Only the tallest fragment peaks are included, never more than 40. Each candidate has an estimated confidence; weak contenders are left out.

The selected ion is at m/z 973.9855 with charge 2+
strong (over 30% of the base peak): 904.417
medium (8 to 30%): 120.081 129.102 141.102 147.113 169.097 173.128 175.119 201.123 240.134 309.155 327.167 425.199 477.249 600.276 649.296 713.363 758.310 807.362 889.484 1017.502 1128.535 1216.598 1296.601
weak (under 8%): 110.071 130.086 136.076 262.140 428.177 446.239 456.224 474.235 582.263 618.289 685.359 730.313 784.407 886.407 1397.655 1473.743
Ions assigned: {"imm F": 120.08, "y1-H2O": 129.10, "y1-NH3": 130.09, "a2": 141.10, "y1": 147.11, "b2": 169.10, "int SI-CO": 173.13, "int SI": 201.12, "b3": 240.13, "b4-H2O": 309.16, "b4": 327.17, "int PGTGD": 428.18, "a5": 446.24, "b5-H2O": 456.22, "b5": 474.24, "y4": 477.25, "b7-H2O": 600.28, "b7": 618.29, "y6": 649.30, "b8-H2O": 713.36, "y8": 807.36, "y9-H2O": 886.41, "y9": 904.42, "y10": 1017.50, "y11-NH3": 1128.54, "y12": 1216.60, "y15": 1473.74}
Top candidate: PAASFGSIAQLPGTGDC[Carbamidomethyl]GIK
How sure: 0.99
Modifications: carbamidomethylation on C17
Monoisotopic mass: 1945.9568 Da
Error: -0.2 ppm
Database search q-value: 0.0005

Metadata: The study covers Spodoptera frugiperda and Trichoplusia ni. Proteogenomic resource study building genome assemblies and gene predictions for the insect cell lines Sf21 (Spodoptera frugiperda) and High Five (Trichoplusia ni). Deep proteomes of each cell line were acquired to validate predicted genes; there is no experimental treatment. Experimental condition: strain: Sf21; material: cells; extract: tryptic peptides, high pH reversed-phase prefractionated; method: MaxQuant Andromeda peak list, HCD FTMS. Peptides were generated by digestion with trypsin. Peaks come from MaxQuant's processed lists, in which most multiply charged fragments are given as 1+.